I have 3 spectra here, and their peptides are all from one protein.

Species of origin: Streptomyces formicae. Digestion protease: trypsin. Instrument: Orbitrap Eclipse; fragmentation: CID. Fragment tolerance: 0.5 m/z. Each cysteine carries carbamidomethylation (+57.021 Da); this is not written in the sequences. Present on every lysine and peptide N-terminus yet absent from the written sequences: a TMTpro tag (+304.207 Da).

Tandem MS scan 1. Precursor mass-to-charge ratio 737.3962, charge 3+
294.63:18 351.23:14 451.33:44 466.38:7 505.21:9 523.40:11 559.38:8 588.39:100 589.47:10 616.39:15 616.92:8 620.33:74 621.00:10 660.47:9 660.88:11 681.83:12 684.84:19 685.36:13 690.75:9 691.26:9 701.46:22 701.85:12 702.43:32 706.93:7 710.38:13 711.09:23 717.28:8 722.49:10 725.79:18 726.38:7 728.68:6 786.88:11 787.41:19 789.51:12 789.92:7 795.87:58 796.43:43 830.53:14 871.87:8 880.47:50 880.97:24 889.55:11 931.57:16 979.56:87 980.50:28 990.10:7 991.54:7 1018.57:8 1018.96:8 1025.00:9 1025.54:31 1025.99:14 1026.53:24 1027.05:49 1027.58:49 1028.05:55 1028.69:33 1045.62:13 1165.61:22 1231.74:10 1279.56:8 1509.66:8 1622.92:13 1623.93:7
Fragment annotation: 588.39 = y2; 979.56 = b6; 620.33 = b3; 795.87 = y10++; 880.47 = b5 or b12++; 451.33 = y1; 980.50 = b6 iso1; 701.46 = y3; 1165.61 = b7; 787.41 = y10-NH3++ or y10-H2O++; 294.63 = y2++; 931.57 = y5; 616.39 = y7++; 830.53 = y4; 351.23 = y3++; 1045.62 = y6; 1622.92 = b11; 681.83 = b9-H2O++; 523.40 = y6++; 1231.74 = y7; 589.47 = y2 iso1; 505.21 = b2; 691.26 = b9++; 1509.66 = b10; 717.28 = b4; 1279.56 = b8; 466.38 = y5++; 1623.93 = b11 iso1
Potential peptides:
- AEDPYVWNTELHK | confident

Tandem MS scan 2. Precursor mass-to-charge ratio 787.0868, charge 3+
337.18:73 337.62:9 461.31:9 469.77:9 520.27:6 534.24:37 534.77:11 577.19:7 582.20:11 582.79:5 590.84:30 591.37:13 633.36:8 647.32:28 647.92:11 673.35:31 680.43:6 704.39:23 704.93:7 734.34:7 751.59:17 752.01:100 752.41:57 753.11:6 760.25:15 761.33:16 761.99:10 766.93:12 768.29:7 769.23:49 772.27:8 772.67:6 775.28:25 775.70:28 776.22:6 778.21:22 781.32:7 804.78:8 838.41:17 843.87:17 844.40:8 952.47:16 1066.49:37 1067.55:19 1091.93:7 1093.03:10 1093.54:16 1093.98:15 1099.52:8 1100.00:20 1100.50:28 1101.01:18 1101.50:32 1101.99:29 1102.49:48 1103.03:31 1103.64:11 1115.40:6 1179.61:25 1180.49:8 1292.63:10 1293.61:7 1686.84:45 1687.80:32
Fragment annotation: 337.18 = b3++; 752.41 = b10-H2O++; 1686.84 = y15; 1066.49 = y10; 1687.80 = y15 iso1; 673.35 = b3; 647.32 = b8++ or y12++; 775.70 = y14++; 1179.61 = y11; 704.39 = b9++; 838.41 = y8; 843.87 = y15++; 952.47 = y9; 761.33 = b10++; 1093.54 = b17++; 534.77 = b6++; 1292.63 = y12; 461.31 = b1; 469.77 = b5++; 680.43 = y6
Potential peptides:
- RPDHQEIINNGTTLYGAR | confident

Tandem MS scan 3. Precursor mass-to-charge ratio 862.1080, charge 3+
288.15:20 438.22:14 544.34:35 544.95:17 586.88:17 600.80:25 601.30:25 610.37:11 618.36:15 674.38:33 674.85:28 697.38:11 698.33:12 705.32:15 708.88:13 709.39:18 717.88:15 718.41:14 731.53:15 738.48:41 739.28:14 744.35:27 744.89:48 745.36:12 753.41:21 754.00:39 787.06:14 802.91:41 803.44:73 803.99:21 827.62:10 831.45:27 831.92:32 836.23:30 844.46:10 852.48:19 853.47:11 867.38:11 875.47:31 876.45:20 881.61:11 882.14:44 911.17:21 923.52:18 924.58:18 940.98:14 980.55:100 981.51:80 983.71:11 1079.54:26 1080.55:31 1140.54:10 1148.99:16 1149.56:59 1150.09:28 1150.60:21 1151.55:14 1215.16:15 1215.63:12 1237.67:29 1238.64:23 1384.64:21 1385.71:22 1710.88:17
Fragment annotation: 980.55 = y10; 981.51 = y10 iso1; 1149.56 = b20++; 738.48 = b4; 802.91 = b12++; 544.34 = b7++ or y5-NH3; 674.38 = b9++; 831.92 = b13++; 875.47 = b5; 1237.67 = y13; 1079.54 = y11; 600.80 = b8++; 1238.64 = y13 iso1; 1385.71 = y14 iso1; 1384.64 = y14; 753.41 = b11++; 288.15 = y2; 876.45 = b5 iso1; 852.48 = y8; 923.52 = y9; 705.32 = y7; 717.88 = b10++; 618.36 = y6; 438.22 = b5++; 940.98 = b15++; 739.28 = b4 iso1; 867.38 = b14++; 610.37 = b3; 853.47 = y8 iso1; 1140.54 = b20-NH3++ or b20-H2O++
Potential peptides:
- YAAQHPDIFSAVGAFSGGTDLR | confident

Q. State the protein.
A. Putative secreted protein (KY5_0677, A0A291Q2H6).

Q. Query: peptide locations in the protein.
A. YAAQHPDIFSAVGAFSGGTDLR (214-235), RPDHQEIINNGTTLYGAR (236-253), AEDPYVWNTELHK (321-333).

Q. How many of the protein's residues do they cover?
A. 53/385 residues (14%).